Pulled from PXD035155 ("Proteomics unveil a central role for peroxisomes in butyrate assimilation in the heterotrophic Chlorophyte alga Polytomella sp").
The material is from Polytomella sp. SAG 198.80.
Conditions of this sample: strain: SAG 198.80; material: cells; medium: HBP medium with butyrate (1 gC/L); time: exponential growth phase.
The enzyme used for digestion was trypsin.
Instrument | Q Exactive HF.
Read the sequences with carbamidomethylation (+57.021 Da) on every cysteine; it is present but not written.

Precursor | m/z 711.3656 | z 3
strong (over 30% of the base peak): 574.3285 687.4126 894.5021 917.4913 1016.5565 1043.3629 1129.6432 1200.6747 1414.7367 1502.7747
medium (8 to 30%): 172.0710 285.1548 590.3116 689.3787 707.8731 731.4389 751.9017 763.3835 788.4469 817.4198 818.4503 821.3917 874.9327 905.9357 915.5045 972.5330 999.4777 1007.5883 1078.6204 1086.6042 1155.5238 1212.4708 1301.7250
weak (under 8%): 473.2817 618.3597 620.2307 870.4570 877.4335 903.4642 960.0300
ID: GNIVDMGGSTAIVEVVGKEEK
Certainty: almost certain
Mass error: -3.8 ppm
Explained intensity: 42%
Cleavages seen: 13 of 20
From protein: Acetolactate synthase small subunit (A6XGU4)
Location: 94-114
Precursor neutral mass: 2131.075 Da
Residues whose order the peaks leave open: G1-N2, G7-S9, G17-K21
Peaks accounted for: {"590.3116": "y5", "689.3787": "y6", "788.4469": "y7", "917.4913": "y8", "1016.5565": "y9", "1129.6432": "y10", "1200.6747": "y11", "1301.7250": "y12", "751.9017": "y15^2+", "817.4198": "y16^2+", "874.9327": "y17^2+", "172.0710": "b2", "285.1548": "b3"}